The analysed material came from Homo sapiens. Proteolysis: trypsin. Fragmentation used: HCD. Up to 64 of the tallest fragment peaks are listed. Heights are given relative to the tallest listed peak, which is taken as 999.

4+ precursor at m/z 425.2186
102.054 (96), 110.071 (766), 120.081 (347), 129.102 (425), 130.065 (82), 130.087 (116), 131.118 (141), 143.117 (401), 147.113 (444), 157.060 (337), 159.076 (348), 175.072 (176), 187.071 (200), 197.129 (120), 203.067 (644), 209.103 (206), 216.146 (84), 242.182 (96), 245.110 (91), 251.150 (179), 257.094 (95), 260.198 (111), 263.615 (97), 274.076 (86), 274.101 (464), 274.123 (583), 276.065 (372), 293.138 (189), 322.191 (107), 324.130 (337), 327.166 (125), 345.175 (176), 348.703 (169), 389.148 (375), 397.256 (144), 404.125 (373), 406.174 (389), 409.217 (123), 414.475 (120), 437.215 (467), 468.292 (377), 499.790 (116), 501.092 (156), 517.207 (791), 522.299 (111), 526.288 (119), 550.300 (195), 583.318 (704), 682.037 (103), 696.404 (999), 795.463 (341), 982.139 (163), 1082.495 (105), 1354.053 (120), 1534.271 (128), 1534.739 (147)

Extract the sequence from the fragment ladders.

Since the precursor at m/z 425.2186 has charge 4+, its neutral mass is 1696.845 Da.

y ions in order from the C-terminus, measured from water plus a proton (19.018):
y1 147.113: +128.095 = K
y2 260.198: +113.085 = L/I
y3 397.256: +137.058 = H
y4 468.292: +71.036 = A
y5 583.318: +115.026 = D
y6 696.404: +113.086 = L/I
y7 795.463: +99.059 = V
From the final y ion to the full peptide (MH+): 902.39 = residues left unassigned

b ladder, read from the N-terminal end, beginning with a proton (1.007):
b2 274.123: +273.116 = possibly C(+57.02) + L/I, or S + W
b3 389.148: +115.025 = D
b4 517.207: +128.059 = Q

Between the cleavages of b 517.207 and y 795.463, by the precursor mass: 386.19 = residues left unassigned

What the steps support is <273.116>DQ<386.19>VLDAHLK; they leave the rest open. L = Leu or Ile.

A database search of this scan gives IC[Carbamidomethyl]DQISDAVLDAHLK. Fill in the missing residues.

IC[Carbamidomethyl] accounts for the 273.116 gap (calc. 273.115).
ISDA accounts for the 386.19 gap (calc. 386.180).
Whole peptide: calculated 1696.845 Da, measured 1696.845.

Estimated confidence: 0.99
Assigned peaks: Imm-H at 110.071, y1-H2O at 129.102, y1-NH3 at 130.087, y1 at 147.113, int DA-CO at 159.076, int SD-CO at 175.072, int DA at 187.071, int SD at 203.067, int AH at 209.103, int HL at 251.150, y2 at 260.198, int SDA at 274.101, b2 at 274.123, int C[Carbamidomethyl]D at 276.065, int DAH at 324.130, y6^2 at 348.703, b3 at 389.148, y3 at 397.256, int C[Carbamidomethyl]DQ at 404.125, int LDAH at 437.215, y4 at 468.292, b4 at 517.207, y5 at 583.318, y6 at 696.404, y7 at 795.463, b14-NH3 at 1534.739